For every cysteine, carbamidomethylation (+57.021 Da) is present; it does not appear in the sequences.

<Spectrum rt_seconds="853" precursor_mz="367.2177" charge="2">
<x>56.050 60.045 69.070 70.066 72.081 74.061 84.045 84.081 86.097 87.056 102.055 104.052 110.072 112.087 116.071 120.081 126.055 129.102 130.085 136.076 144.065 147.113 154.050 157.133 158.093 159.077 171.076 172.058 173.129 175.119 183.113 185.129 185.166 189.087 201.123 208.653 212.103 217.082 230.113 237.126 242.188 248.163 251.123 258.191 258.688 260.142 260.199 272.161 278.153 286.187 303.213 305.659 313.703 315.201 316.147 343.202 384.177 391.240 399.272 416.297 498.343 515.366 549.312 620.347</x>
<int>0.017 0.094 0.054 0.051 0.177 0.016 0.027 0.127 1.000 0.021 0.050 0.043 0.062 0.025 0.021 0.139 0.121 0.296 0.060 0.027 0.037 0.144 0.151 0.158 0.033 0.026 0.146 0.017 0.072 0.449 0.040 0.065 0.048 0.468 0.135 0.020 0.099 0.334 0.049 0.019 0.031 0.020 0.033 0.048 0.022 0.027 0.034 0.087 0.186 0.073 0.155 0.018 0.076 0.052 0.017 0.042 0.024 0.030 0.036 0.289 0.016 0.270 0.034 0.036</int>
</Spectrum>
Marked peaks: 60.045 (immonium S); 84.081 (immonium K-NH3); 86.097 (immonium L/I); 104.052 (immonium M); 129.102 (y1-H2O+); 130.085 (y1-NH3+); 147.113 (y1+); 157.133 (a2+); 185.129 (b2+); 212.103 (ASA-H2O internal); 230.113 (ASA internal); 260.142 (y2-H2O+); 272.161 (b3+); 278.153 (y2+); 315.201 (a4+); 343.202 (b4+); 391.240 (y3+); 549.312 (y5+); 620.347 (y6+)
Best match: IASAIMK - 99%
Mods: none
Elemental formula: C32H60N8O9S
Monoisotopic mass: 732.4204 Da
Mass error: +0.6 ppm
Intensity explained: 40%
Protein match: Fumarate hydratase, mitochondrial (Fh, P97807)
Position in protein: 113-119
Neutral mass: 732.421 Da
Order not fixed by the main ion series: none

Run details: Organism: Mus musculus. The study asks how diabetes changes the retinal proteome and O-glycoproteome in mice. Retinas from streptozotocin-induced diabetic and vehicle-treated control mice were taken 12 weeks after injection and analysed by global GeLC-MS/MS proteomics, with a separate O-glycan enriched workflow. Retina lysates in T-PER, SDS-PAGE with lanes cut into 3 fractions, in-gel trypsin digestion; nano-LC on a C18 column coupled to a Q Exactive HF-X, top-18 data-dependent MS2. Sample details: strain: C57BL/6J; material: retina; extract: global proteome (no glycan enrichment). Digested with trypsin. Fragmentation used: HCD.